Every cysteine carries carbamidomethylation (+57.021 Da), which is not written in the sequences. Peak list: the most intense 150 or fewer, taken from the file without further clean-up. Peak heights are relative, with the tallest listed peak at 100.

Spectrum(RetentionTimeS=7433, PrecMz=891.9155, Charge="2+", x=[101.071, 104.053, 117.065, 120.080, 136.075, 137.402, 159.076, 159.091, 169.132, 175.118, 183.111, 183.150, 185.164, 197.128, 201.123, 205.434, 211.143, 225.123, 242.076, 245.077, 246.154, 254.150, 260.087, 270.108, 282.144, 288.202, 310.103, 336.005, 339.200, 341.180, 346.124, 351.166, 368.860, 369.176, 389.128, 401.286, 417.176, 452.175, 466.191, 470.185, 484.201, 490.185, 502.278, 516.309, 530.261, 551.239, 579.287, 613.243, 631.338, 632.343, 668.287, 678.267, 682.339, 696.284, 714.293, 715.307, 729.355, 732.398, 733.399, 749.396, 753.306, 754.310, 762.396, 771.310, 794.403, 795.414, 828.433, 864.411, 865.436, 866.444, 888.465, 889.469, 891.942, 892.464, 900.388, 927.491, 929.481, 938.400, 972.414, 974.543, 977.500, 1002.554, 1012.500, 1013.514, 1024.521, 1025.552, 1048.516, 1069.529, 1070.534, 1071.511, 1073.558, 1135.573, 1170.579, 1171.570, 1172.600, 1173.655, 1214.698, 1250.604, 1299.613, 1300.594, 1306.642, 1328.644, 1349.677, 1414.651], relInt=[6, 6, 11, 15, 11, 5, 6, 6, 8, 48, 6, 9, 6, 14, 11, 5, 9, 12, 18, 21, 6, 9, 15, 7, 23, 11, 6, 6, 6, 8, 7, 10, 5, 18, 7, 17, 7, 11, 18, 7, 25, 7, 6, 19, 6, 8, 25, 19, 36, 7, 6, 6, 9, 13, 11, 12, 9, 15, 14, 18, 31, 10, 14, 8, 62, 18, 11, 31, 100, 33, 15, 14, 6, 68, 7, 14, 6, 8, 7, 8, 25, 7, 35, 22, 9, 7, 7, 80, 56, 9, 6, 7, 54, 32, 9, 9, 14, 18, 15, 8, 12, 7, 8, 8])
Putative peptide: (-17.03)-QIGSDETGFAYDDLIR
Confidence: firm
Molecular formula: C78H115N19O29; Precursor error: +3.2 ppm; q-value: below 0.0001; Species: Rhizobium johnstonii; Observed mass: 1781.816 Da
Fragment matches:
y(1) 175.12
y(2) 288.20
y(3) 401.29
y(4) 516.31
y(5) 631.34
y(6) 794.40
y(7) 865.44
y(8) 1012.50
y(9) 1069.53
y(10) 1170.58
y(11) 1299.61
y(12) 1414.65
b(2) 225.12
b(3) 282.14
b(4) 369.18
b(5) 484.20
b(6) 613.24
b(7) 714.29
b(8) 771.31
b(4)-H2O 351.17
b(5)-H2O 466.19
b(7)-H2O 696.28
b(8)-H2O 753.31
a(2) 197.13
a(3) 254.15
a(4) 341.18
internal TG 159.08
internal GSD-H2O 242.08
internal DE 245.08
internal GSD 260.09
internal DET 346.12
internal GSDE 389.13
imm Q 101.07
imm F 120.08
imm Y 136.08
y(5)+i 632.34
b(8)-H2O+i 754.31
y(7)+i 866.44
y(9)+i 1070.53

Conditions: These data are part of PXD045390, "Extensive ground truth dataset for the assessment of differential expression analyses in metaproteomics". Digest: trypsin. The spectra come from Orbitrap Exploris 480, and fragmentation was by HCD.